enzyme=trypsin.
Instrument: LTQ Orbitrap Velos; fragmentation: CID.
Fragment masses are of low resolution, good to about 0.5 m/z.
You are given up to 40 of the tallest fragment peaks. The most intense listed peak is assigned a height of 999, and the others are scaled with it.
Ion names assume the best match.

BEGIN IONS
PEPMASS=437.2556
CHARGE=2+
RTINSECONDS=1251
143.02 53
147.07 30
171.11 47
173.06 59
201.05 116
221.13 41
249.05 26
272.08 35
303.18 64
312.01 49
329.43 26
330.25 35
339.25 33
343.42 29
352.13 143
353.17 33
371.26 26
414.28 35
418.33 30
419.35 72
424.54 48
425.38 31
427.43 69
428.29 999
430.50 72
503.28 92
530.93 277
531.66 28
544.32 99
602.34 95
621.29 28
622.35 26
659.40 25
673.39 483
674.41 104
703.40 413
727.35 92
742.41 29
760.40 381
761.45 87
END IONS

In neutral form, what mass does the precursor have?
Subtract 1.00728 from the m/z and multiply the result by 2: 872.497 Da.

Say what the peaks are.
y1 +K at 147.07, y3 +GV at 303.18, y5 +LQ at 544.32, y6 +E at 673.39, y7 +S at 760.40, b2 +IS at 201.05, b3 +E at 330.25, b7 at 727.35, y4-NH3 at 414.28, y7-H2O at 742.41, a2 at 173.06, parent-H2O++ at 428.29, y6 13C at 674.41, y7 13C at 761.45

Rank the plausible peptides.
ISELQGVK (prob. 98%)

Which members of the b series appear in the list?
b2, b3 and b7.

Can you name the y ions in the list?
y1, y3, y5, y6 and y7.

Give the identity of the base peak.
m/z 428.29, ion parent-H2O++, the whole peptide after loss of water.